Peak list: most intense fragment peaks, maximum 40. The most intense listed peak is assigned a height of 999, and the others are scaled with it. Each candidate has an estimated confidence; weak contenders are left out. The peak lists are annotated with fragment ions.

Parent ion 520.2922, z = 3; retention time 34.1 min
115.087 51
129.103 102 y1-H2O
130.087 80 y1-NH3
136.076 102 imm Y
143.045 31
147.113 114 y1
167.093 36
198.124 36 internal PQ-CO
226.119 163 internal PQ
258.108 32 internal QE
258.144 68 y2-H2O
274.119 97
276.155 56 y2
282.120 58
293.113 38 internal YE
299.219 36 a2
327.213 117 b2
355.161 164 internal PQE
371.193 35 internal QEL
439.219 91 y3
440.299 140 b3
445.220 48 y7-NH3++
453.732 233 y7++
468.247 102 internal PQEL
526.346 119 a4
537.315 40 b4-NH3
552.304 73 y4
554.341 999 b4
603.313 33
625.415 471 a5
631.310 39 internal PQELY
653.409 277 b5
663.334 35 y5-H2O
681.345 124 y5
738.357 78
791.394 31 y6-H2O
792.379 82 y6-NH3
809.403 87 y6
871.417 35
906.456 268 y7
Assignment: [+57.0215]-RILNVPQELYEK
Assignment confidence: 75%
Observed mass: 1557.855 Da

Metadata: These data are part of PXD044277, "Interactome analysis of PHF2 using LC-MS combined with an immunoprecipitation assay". Organism of origin: Homo sapiens. The sample: strain: HepG2; material: cells; genotype: overexpression of Flag/SBP-tagged PHF2; extract: streptavidin affinity pull-down; treatment: bait: Flag/SBP-PHF2. Digestion protease: trypsin. Mass spectrometer: Q Exactive. Fragmentation method: HCD.